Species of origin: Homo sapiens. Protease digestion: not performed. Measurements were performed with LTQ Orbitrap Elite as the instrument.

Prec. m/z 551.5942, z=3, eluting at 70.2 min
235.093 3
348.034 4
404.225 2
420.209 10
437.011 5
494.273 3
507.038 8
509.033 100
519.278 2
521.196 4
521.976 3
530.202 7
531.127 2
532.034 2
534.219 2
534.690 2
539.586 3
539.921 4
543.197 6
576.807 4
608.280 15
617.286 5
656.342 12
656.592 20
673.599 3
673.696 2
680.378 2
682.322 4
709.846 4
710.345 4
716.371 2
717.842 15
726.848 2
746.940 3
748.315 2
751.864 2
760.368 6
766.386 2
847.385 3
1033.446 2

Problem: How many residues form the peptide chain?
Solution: 16 residues in total.

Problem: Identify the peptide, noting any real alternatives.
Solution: AEAFDDVVGETVGKTD (very high, 99%)

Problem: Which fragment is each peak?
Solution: 717.842 is y14-H2O^2, 420.209 is y4, 760.368 is b15^2, 710.345 is b14^2 M+1, 709.846 is b14^2, 682.322 is y13-H2O^2, 235.093 is y2, 847.385 is b8, 519.278 is y5, 534.219 is b5, 726.848 is y14^2, 748.315 is b7, 1033.446 is b10